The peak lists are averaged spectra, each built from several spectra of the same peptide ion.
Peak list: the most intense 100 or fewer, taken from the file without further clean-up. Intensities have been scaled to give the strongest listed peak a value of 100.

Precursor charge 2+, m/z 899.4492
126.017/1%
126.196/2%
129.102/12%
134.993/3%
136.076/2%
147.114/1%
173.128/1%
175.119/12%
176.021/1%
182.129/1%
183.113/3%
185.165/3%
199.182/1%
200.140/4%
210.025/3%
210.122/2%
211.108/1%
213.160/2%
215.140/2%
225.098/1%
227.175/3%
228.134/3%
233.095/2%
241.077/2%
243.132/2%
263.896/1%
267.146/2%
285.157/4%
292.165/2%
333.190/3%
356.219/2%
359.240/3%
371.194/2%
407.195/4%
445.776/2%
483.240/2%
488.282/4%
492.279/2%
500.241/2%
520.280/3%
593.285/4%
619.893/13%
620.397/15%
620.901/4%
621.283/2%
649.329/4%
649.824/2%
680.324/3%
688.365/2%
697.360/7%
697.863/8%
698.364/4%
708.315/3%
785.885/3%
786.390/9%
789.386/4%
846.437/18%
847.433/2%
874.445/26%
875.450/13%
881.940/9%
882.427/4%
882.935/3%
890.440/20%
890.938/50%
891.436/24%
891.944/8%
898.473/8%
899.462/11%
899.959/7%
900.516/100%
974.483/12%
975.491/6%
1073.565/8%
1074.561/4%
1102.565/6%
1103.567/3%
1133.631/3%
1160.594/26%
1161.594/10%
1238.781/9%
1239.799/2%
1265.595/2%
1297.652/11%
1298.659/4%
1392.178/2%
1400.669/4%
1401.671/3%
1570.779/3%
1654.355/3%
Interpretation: QVGLCHSVQGTAEELAR - 99%
PTMs: none
Chemical formula: C74H124N24O26S
Monoisotopic mass: 1796.8839 Da
Source protein: Alpha-galactosidase (melA, P06720)
Position in protein: 169-185
Taxon: Escherichia coli
Identified fragments:
ion	m/z
precursor-NH3 2+	890.94
y(11)	1160.59
precursor-NH3 2+ isotope	891.44
precursor-H2O 2+	890.44
y(8)	846.44
y(9)	974.48
y(1)	175.12
precursor 2+	899.46
y(12)	1297.65
y(11) isotope	1161.59
precursor-NH3 2+ 2nd isotope	891.94
y(10)	1073.57
precursor 2+ isotope	899.96
y(9) isotope	975.49
y(10) isotope	1074.56
b(3)	285.16
a(2)	200.14
y(13)	1400.67
y(4)	488.28
y(12) isotope	1298.66
y(12) 2+	649.33
y(15)	1570.78
y(15) 2+	785.89
b(7)-NH3	708.32
y(13) isotope	1401.67
b(2)	228.13
y(3)	359.24
b(6)-NH3	621.28
y(12) 2+ isotope	649.82
int. EL-CO	215.14
y(8) isotope	847.43
b(5)-H2O	483.24
y(6)	688.37
int. CH	241.08
int. EL	243.13
b(3)-H2O	267.15
b(2)-H2O	210.12
int. HS	225.10
b(2)-NH3	211.11

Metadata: Sample organism: Escherichia coli. Peptides were fragmented with HCD.